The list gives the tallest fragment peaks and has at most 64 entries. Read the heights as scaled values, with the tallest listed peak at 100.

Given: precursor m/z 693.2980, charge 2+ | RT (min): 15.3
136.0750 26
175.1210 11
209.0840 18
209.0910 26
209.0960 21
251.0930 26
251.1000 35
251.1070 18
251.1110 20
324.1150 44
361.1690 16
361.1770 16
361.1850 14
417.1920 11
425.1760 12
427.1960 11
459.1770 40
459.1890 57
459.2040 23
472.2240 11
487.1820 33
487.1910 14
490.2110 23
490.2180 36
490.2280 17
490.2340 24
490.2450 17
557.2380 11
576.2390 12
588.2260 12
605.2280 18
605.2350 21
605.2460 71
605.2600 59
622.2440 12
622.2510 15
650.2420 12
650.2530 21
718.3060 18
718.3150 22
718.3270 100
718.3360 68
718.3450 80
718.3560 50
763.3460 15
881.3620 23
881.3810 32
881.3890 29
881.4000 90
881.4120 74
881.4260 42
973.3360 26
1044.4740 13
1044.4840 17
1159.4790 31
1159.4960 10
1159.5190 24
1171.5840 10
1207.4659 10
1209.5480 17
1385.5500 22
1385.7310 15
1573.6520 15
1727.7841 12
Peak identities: y1+ +R at 175.1210; y3+ +AD at 361.1850; y4+ +E at 490.2280; y5+ +D at 605.2460; y6+ +L at 718.3360; y7+ +Y at 881.4000; y8+ +Y at 1044.4740; y9+ +D at 1159.4960; y4-H2O+ at 472.2240; y5-NH3+ at 588.2260; b2-H2O+ at 209.0910; b3-H2O+ at 324.1150; b4-H2O+ at 487.1820; b5-H2O+ at 650.2420; immonium Y at 136.0750
Candidate sequences:
1. EPDYYLDEADR (very high, 99%)
Mods: none; Elemental formula: C60H84N14O24; Calculated mass: 1384.5783 Da; Explained intensity: 26%; Backbone bonds with an ion: 8 of 10; Taxon: Homo sapiens; Measured neutral mass: 1384.581 Da; Residues whose order the peaks leave open: E1-P2, A9-D10

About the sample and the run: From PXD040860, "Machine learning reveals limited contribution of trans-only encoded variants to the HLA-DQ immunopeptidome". The analysed material came from Homo sapiens. Sample conditions: run type: fraction series; strain: IHW09084; material: HLA-homozygous B lymphoblastoid cells; medium: RPMI with 15% fetal bovine serum and sodium pyruvate; extract: HLA-DQ-bound peptides (SPVL3 antibody affinity eluate); fraction: RP-HPLC fraction 19. Digestion protocol: none (no protease). Data acquired on TripleTOF 5600.